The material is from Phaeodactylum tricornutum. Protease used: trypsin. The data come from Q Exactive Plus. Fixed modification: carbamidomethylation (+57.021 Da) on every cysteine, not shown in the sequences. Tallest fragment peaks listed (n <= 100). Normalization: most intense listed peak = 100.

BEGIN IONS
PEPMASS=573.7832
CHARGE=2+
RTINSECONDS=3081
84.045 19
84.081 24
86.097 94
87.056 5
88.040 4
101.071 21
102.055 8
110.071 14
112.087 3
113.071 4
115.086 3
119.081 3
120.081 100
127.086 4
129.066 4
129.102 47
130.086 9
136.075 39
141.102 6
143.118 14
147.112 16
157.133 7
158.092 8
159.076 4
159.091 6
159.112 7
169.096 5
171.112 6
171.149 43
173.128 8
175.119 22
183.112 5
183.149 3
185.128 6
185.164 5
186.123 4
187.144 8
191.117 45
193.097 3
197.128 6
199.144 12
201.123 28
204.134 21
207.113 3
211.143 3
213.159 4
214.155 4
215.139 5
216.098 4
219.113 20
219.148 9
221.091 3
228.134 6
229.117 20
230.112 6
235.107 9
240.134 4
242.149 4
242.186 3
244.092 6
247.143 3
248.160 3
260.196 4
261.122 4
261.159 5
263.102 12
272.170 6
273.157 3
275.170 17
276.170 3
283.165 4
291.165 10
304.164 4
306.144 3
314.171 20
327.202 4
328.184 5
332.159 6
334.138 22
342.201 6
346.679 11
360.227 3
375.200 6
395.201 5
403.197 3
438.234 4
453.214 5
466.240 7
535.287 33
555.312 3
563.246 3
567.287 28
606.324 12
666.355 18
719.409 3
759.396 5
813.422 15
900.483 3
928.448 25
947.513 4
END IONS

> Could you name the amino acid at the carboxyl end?
The residue is arginine (R).

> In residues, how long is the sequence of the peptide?
It has 10 residues.

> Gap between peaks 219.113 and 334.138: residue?
Delta = 115.025; match: aspartate (D) (residue mass 115.027).

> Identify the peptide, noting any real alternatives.
AFDFVTAGYR - confident, 99%

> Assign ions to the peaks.
88.04 is imm D, 112.09 is imm R-NH3, 120.08 is imm F, 136.08 is imm Y, 158.09 is y1-NH3, 175.12 is y1, 191.12 is a2, 219.11 is b2, 230.11 is internal-TAG, 306.14 is a3, 334.14 is b3, 395.20 is y3, 466.24 is y4, 567.29 is y5, 666.36 is y6, 813.42 is y7, 928.45 is y8

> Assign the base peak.
The peak at m/z 120.081 is the ion imm F, which here means the immonium ion of phenylalanine.

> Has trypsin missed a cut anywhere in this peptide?
Zero.